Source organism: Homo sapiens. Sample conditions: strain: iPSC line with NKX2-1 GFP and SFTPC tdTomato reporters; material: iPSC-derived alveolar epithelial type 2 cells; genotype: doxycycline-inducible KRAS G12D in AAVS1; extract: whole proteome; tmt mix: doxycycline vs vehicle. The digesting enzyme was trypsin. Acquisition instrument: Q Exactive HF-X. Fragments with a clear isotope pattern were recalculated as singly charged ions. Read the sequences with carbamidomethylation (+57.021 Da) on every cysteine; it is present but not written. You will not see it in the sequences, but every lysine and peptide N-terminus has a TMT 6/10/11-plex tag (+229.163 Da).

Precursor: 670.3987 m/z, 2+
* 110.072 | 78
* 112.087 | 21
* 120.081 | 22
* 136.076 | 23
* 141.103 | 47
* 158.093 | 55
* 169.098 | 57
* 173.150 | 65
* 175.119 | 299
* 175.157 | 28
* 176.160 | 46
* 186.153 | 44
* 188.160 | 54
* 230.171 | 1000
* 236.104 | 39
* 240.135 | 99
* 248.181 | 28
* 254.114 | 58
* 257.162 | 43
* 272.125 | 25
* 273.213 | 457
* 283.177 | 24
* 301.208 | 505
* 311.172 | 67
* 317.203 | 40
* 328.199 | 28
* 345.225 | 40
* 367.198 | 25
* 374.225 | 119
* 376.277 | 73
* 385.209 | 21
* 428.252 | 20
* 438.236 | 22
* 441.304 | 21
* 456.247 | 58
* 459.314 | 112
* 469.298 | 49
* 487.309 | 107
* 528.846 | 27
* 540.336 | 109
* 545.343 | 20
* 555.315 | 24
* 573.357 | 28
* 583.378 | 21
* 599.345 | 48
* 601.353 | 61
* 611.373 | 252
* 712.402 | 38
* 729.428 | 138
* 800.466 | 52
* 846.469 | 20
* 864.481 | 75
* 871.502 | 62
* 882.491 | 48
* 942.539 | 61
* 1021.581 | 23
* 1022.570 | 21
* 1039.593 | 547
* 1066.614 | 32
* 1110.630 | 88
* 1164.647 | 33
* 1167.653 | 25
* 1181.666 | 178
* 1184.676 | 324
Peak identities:
175.119: y(1)
345.225: y(3)
545.343: y(5)
729.428: y(7)
800.466: y(8)
871.502: y(9)
942.539: y(10)
1039.593: y(11)
301.208: b(1)
469.298: b(3)
540.336: b(4)
611.373: b(5)
882.491: b(8)
1066.614: b(10)
158.093: y(1)-NH3
257.162: y(2)-NH3
328.199: y(3)-NH3
712.402: y(7)-NH3
1021.581: y(11)-H2O
1022.570: y(11)-NH3
864.481: b(8)-H2O
273.213: a(1)
441.304: a(3)
583.378: a(5)
141.103: PA-CO internal
169.098: PA internal
240.135: PAA internal
254.114: PSS-H2O internal
272.125: PSS internal
311.172: PAAA internal
385.209: PSSL internal
456.247: PSSLA internal
555.315: PSSLAV internal
112.087: immonium R-NH3
230.171: cleaved tag
Shortlist:
- APAAAPSSLAVR (0.99)
Formula: C56[13C]4H103N16[15N]O17 | Calculated monoisotopic mass: 1338.7822 Da | Backbone bonds with an ion: 10 of 11 | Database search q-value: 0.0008 | Protein: Small integral membrane protein 10-like protein 1 (SMIM10L1, P0DMW3) | Protein positions: 2-13 | Taxon: Homo sapiens